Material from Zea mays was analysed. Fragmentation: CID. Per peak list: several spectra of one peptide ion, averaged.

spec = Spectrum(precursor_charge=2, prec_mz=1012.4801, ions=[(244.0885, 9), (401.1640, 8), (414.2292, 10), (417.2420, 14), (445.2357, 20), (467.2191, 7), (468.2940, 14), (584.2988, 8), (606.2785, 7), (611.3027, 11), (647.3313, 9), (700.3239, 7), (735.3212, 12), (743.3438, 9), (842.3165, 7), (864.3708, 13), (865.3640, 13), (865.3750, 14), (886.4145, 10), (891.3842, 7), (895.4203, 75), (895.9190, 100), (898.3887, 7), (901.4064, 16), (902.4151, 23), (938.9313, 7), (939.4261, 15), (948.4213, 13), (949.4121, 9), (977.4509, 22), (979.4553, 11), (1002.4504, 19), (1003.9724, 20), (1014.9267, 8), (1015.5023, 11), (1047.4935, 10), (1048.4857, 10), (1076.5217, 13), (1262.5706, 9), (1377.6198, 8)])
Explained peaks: y5 at 606.2785, y6 at 735.3212, y7 at 864.3708, y8 at 977.4509, y9 at 1076.5217, y11 at 1262.5706, y12 at 1377.6198, y16(2+) at 895.4203, y17(2+) at 938.9313, b4 at 445.2357, b6 at 647.3313, b9 at 948.4213, b10 at 1047.4935, y16-H2O(2+) at 886.4145, a4 at 417.2420, prec-NH3(2+) at 1003.9724, internal EN at 244.0885, internal DDAV at 401.1640, y7 M+1 at 865.3640, y7 M+1 at 865.3750, y16(2+) M+1 at 895.9190, y17(2+) M+1 at 939.4261, b9 M+1 at 949.4121, b10 M+1 at 1048.4857
Candidate: FSPLTTDDAVLEENDMVK
P(correct): 0.99
Lower-ranked matches: n/a
Calculated monoisotopic mass: 2022.9456 Da
Intensity explained: 71%